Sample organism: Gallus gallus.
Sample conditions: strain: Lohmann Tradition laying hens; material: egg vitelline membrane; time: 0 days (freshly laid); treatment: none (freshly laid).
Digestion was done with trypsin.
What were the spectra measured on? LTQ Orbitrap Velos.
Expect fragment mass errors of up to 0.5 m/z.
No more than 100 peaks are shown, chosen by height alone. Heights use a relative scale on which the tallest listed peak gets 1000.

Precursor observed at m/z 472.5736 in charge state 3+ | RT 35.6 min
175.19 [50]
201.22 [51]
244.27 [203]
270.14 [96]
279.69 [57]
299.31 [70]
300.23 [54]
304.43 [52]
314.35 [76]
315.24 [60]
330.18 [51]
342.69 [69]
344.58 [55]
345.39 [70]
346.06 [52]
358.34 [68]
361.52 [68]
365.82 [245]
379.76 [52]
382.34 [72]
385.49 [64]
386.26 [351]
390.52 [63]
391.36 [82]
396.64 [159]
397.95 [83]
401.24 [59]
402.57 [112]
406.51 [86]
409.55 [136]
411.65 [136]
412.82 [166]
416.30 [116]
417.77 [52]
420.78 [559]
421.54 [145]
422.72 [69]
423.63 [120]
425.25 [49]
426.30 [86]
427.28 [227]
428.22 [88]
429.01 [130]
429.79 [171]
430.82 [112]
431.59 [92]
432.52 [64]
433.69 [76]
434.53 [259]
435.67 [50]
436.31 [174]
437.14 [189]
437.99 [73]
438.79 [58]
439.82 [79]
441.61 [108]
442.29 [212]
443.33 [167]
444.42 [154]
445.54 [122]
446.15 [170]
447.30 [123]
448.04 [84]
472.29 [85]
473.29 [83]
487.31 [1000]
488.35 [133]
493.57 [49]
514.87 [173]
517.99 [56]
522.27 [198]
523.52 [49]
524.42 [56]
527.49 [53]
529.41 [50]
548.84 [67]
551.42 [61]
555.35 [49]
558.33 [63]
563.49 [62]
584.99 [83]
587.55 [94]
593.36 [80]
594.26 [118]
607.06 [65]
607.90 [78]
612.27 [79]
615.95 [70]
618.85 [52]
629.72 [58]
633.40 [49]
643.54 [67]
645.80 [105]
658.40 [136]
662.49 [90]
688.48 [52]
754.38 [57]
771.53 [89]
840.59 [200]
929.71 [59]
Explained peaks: y1 175.19; y5 2+ 244.27; b3 299.31; y8 2+ 379.76; b8 2+ 386.26; b9-H2O 2+ 420.78; b9 2+ 429.79; y5 487.31; y5 13C 488.35; y6 558.33; b7 658.40; b8 771.53
ID: QLGC[Carbamidomethyl]GAALSAPGSAR - very strong
Mods: carbamidomethylation on C4; Chemical formula: C57H98N20O20S; Theoretical neutral mass: 1414.6987 Da; Explained intensity: 26%; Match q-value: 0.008; Precursor neutral mass: 1414.699 Da